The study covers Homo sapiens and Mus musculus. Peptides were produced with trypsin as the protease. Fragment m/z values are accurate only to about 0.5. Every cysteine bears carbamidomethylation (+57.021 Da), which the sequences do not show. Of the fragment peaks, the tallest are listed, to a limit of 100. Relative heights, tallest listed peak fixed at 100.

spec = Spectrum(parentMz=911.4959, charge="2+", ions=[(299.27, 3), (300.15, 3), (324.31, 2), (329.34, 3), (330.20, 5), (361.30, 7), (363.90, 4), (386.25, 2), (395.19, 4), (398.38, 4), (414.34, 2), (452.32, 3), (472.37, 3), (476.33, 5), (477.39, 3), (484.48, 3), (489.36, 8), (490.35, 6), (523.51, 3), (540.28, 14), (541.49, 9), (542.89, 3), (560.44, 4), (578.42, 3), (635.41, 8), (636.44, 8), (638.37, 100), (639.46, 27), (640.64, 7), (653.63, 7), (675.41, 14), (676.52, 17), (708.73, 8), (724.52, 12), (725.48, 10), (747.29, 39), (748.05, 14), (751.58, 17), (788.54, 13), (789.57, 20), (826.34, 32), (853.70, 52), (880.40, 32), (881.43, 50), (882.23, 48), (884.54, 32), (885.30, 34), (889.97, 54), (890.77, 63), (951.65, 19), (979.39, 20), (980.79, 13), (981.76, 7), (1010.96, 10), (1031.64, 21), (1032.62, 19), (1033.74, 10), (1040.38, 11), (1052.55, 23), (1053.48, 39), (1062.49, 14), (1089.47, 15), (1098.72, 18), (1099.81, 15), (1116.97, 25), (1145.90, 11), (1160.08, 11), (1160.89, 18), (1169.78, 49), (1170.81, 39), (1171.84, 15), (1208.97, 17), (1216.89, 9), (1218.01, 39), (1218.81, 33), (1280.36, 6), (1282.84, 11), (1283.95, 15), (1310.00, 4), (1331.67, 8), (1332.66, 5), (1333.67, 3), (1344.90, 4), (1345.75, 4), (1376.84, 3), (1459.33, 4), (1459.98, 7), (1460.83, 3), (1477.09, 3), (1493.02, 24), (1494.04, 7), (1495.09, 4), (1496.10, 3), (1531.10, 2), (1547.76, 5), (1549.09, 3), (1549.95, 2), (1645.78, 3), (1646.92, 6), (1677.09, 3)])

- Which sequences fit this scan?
  1) [Carbamyl]-QGTPLIAFSLLPHEQK, 0.90

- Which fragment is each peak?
  638.37 y5
751.58 y6
951.65 y8
476.33 y8++
1098.72 y9
1169.78 y10
1282.84 y11
1493.02 y13
747.29 y13++
826.34 y15++
330.20 b3
540.28 b5
653.63 b6
724.52 b7
1547.76 b14
386.25 y3-H2O
635.41 b6-H2O
853.70 b8-H2O
639.46 y5 isotope
1099.81 y9 isotope
1170.81 y10 isotope
1494.04 y13 isotope

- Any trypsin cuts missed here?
  No site was missed.

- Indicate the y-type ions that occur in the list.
  y5, y6, y8, y9, y10, y11, y13 and y15.

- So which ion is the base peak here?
  m/z 638.37 is labelled y5, which refers to the last 5 residues (PHEQK), charge 1+.

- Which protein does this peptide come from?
  Pre-rRNA-processing protein TSR1 homolog (TSR1, Q2NL82, Homo sapiens), residues 575 to 590.